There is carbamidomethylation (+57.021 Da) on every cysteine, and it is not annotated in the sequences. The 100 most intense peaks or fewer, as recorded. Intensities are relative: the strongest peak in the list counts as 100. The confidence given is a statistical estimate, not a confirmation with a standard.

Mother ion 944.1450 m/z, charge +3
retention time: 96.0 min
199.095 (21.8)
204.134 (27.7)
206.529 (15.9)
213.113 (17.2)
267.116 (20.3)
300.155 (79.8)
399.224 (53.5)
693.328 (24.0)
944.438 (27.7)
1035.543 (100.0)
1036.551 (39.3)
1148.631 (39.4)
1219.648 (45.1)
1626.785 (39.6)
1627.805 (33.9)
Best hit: GIEVLYMVDAIDEYAIGQLKEFEGK - probable
Formula: C129H200N28O41S
Precursor error: -0.5 ppm
Explained intensity: 73%
Measured neutral mass: 2829.413 Da
Fragment assignments: 204.13 y(2), 1035.54 y(9), 1148.63 y(10), 1219.65 y(11), 1626.79 y(14), 300.16 b(3), 399.22 b(4), 1036.55 y(9) iso1

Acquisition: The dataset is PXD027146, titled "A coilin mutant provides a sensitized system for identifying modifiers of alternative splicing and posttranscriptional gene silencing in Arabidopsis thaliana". Biological source: Arabidopsis thaliana. The sample: strain: Col-0; material: seedlings; time: 2 weeks old. The peptides come from proteins digested with trypsin. The fragmentation method was HCD, and the measurements were made on Q Exactive.